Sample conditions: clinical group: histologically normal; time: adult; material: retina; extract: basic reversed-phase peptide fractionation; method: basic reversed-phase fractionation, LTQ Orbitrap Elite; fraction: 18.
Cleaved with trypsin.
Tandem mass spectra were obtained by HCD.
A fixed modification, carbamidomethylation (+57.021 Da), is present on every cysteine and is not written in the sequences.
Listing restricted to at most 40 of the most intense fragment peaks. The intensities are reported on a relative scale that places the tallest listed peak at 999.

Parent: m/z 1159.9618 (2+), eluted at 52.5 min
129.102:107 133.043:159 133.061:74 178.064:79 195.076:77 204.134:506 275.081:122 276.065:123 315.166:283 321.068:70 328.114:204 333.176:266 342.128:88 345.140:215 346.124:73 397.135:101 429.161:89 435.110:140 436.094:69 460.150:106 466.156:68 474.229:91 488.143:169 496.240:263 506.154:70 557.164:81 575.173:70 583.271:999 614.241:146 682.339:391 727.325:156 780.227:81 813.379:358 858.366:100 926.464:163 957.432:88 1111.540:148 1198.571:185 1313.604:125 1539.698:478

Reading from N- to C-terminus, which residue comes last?
Lysine, written K.

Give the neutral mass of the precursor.
Neutral mass = 2 × (m/z − 1.00728) = 2317.909 Da.

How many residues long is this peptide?
The peptide has 20 residues.

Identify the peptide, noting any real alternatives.
- ETDCCNPEDSGQLMVSYEGK (prob. 99%)

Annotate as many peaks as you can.
129.102 = y1-H2O, 133.043 = immonium C(cam), 204.134 = y2, 275.081 = int CN, 276.065 = int DC, 315.166 = y3-H2O, 321.068 = int CC, 328.114 = b3-H2O, 333.176 = y3, 342.128 = int PED, 346.124 = b3, 429.161 = int PEDS, 435.110 = int CCN, 436.094 = int DCC, 488.143 = b4-H2O, 496.240 = y4, 506.154 = b4, 583.271 = y5, 614.241 = int PEDSGQ, 682.339 = y6, 780.227 = b6, 813.379 = y7, 926.464 = y8, 1111.540 = y10, 1198.571 = y11, 1313.604 = y12, 1539.698 = y14

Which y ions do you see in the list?
y2, y3, y4, y5, y6, y7, y8, y10, y11, y12 and y14.